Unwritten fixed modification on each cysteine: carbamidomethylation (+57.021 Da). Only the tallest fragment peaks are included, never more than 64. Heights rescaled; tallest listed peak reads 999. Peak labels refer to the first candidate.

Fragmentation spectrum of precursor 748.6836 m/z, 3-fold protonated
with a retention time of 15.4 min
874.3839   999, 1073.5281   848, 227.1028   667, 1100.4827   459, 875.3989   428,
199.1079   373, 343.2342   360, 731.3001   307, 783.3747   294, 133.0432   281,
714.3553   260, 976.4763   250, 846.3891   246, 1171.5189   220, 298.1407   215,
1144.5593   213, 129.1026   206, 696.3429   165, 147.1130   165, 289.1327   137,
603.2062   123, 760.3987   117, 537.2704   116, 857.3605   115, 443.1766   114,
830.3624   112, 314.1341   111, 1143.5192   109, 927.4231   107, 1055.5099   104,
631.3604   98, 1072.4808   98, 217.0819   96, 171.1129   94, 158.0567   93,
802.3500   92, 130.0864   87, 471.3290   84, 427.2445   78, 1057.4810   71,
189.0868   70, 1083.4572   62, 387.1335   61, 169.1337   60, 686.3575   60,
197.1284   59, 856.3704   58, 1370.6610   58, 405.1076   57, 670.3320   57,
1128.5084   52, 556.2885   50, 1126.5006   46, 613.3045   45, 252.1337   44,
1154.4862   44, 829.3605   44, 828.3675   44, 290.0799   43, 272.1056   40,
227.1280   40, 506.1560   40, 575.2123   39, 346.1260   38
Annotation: y1-H2O at 129.10, y1-NH3 at 130.09, Imm-C(cam) at 133.04, y1 at 147.11, b1 at 158.06, internal PV-CO at 169.13, internal PT-CO at 171.11, internal TD-CO at 189.09, internal PV at 197.13, internal PT at 199.11, internal TD at 217.08, internal PE at 227.10, internal CK at 289.13, internal EC at 290.08, internal PEA at 298.14, internal PTD at 314.13, y3 at 343.23, internal TDE at 346.13, internal CPE at 387.13, internal DEC at 405.11, b3 at 427.24, internal PTDE at 443.18, y4 at 471.33, internal TDEC at 506.16, y9++ at 537.27, b4 at 556.29, internal PTDEC at 603.21, b5 at 613.30, y5 at 631.36, a6 at 686.36, b6-H2O at 696.34, b6 at 714.36, internal PTDECK at 731.30, y6 at 760.40, a7 at 846.39, b7-H2O at 856.37, b7-NH3 at 857.36, b7 at 874.38, y8 at 976.48, y9-H2O at 1055.51, a9 at 1072.48, y9 at 1073.53, b9-NH3 at 1083.46, b9 at 1100.48, a10 at 1143.52, y10 at 1144.56, b10-NH3 at 1154.49, b10 at 1171.52, y12 at 1370.66
Possible peptides:
1) (carb)-NLREGTCPEAPTDECKPVK, probability 80%
2) none of these, probability 20%

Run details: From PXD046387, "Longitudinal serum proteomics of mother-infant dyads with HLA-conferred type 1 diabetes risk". The biological source of the sample is Homo sapiens. Serum proteomes were profiled longitudinally in mother-infant dyads with HLA-conferred type 1 diabetes susceptibility, where infants were weaned to extensively hydrolyzed or regular infant formula. Maternal samples were taken in pregnancy, at delivery and postpartum, and infant samples from cord blood onward, to study feeding effects, dyad correlations and perinatal and age-related changes. Sample details: material: serum; clinical group: HLA-conferred type 1 diabetes risk; time: time of delivery. Protein digestion was performed with trypsin. Which instrument and fragmentation? Q Exactive HF and HCD.